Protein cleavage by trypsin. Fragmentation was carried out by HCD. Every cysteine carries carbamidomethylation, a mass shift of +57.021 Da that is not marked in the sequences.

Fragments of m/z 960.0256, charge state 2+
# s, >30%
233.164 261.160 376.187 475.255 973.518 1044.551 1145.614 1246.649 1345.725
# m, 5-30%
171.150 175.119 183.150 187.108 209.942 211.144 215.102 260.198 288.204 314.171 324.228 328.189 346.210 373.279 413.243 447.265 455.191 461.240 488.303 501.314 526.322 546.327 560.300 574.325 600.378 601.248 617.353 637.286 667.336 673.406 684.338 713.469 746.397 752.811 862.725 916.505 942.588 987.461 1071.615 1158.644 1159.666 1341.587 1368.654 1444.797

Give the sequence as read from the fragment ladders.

Charge 2+ and m/z 960.0256 put the neutral mass of the precursor at 1918.037 Da.

y ladder (C-terminus first), start = water + proton (19.018):
y2 260.198: +241.180 = a gap, perhaps K + L/I
y3 373.279: +113.081 = L/I
y4 488.303: +115.024 = D
y5 617.353: +129.050 = E
y6 746.397: +129.044 = E
y8 916.505: +170.108 = a gap, perhaps A + V, or G + L/I
y9 973.518: +57.013 = G
y10 1044.551: +71.033 = A
y11 1145.614: +101.063 = T
y12 1246.649: +101.035 = T
y13 1345.725: +99.076 = V
y14 1444.797: +99.072 = V
Subtract the last y ion from the whole peptide (MH+): 474.25 = an unassigned stretch

b ladder, starting at 1.007 for a proton, read from the N-terminus:
b2 261.160: +260.153 = a gap, perhaps F + L/I
b3 376.187: +115.027 = D
b4 475.255: +99.068 = V
b5 574.325: +99.070 = V

Together the steps give (260.153 Da)DVVVTTAG(170.108 Da)EEDL(241.180 Da), with each open stretch written as its mass. I and L are not distinguished.

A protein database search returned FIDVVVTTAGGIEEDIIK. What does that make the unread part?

The gap of 260.153 is FI, calculated 260.152.
The gap of 170.108 is GI, calculated 170.106.
The gap of 241.180 is IK, calculated 241.179.
The peptide's calculated mass is 1918.030 Da.

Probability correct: 99%
Explained peaks: 187.108 internal-DV-CO, 215.102 internal-DV, 233.164 a(2)+, 260.198 y(2)+, 261.160 b(2)+, 314.171 internal-DVV, 328.189 internal-IDV, 373.279 y(3)+, 376.187 b(3)+, 413.243 internal-DVVV, 447.265 a(4)+, 475.255 b(4)+, 488.303 y(4)+, 546.327 a(5)+, 574.325 b(5)+, 617.353 y(5)+, 746.397 y(6)+, 916.505 y(8)+, 973.518 y(9)+, 1044.551 y(10)+, 1145.614 y(11)+, 1246.649 y(12)+, 1345.725 y(13)+, 1444.797 y(14)+
Likely interfering peptide: TEHSIVGFDELGGDNFSEQTLVNVLR, 3+, precursor 959.48. Ions: 175.119 y(1)+, 288.204 y(2)+, 455.191 b(4)+, 501.314 y(4)+, 713.469 y(6)+, 1071.615 y(9)+, 1158.644 y(10)+